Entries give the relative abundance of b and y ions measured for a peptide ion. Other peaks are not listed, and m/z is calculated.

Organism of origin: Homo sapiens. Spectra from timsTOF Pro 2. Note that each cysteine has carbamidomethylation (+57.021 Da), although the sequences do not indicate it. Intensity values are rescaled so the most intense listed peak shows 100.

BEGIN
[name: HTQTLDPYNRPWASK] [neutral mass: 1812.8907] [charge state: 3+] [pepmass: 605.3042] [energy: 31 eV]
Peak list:
234.145: 15 [y2]
239.114: 9 [b2]
305.182: 11 [y3]
367.172: 6 [b3]
397.196: 9 [b7++]
429.733: 5 [y7++]
468.220: 12 [b4]
491.261: 12 [y4]
511.264: 10 [y8++]
559.791: 100 [y9++]
581.304: 15 [b5]
588.314: 7 [y5]
613.799: 9 [b10++]
617.304: 7 [y10++]
662.326: 10 [b11++]
673.846: 15 [y11++]
696.331: 46 [b6]
724.370: 9 [y12++]
744.415: 15 [y6]
755.365: 8 [b12++]
788.399: 11 [y13++]
790.884: 8 [b13++]
793.384: 1 [b7]
834.400: 17 [b14++]
838.923: 9 [y14++]
858.458: 5 [y7]
956.447: 5 [b8]
1021.521: 6 [y8]
1118.574: 7 [y9]
1233.601: 9 [y10]
END

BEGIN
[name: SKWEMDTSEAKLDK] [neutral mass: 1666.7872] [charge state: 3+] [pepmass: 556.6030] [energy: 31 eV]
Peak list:
216.134: 39 [b2]
287.682: 58 [y5++]
375.224: 32 [y3]
395.719: 41 [y7++]
402.214: 33 [b3]
446.243: 76 [y8++]
503.319: 53 [y4]
503.756: 42 [y9++]
531.256: 55 [b4]
569.276: 50 [y10++]
574.356: 100 [y5]
583.245: 40 [b10++]
633.798: 20 [y11++]
662.297: 48 [b5]
703.398: 28 [y6]
726.837: 69 [y12++]
777.324: 72 [b6]
790.430: 41 [y7]
891.478: 41 [y8]
1006.505: 25 [y9]
1137.546: 34 [y10]
END

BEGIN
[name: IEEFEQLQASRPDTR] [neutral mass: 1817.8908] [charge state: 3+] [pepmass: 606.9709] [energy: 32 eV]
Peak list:
243.134: 40 [b2]
276.167: 44 [y2]
372.177: 38 [b3]
465.741: 31 [y8++]
488.246: 36 [y4]
519.245: 20 [b4]
522.283: 23 [y9++]
586.313: 75 [y10++]
648.288: 23 [b5]
650.834: 77 [y11++]
666.333: 24 [b11++]
724.368: 32 [y12++]
731.379: 22 [y6]
772.373: 33 [b13++]
788.889: 100 [y13++]
853.411: 43 [y14++]
889.430: 21 [b7]
END

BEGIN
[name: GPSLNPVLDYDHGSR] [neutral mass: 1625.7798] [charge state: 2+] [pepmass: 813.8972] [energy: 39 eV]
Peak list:
242.114: 69 [b3]
355.198: 93 [b4]
456.231: 58 [y4]
469.241: 57 [b5]
566.293: 28 [b6]
571.258: 34 [y5]
665.362: 48 [b7]
734.322: 100 [y6]
778.446: 57 [b8]
849.349: 82 [y7]
893.473: 45 [b9]
962.433: 31 [y8]
1061.501: 34 [y9]
1158.554: 68 [y10]
1272.597: 44 [y11]
END

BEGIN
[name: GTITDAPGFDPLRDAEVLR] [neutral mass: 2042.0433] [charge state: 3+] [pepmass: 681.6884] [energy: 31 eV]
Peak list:
373.208: 73 [b4]
534.812: 70 [y9++]
587.351: 47 [y5]
742.896: 89 [y13++]
778.415: 100 [y14++]
835.928: 78 [y15++]
886.452: 44 [y16++]
942.994: 82 [y17++]
END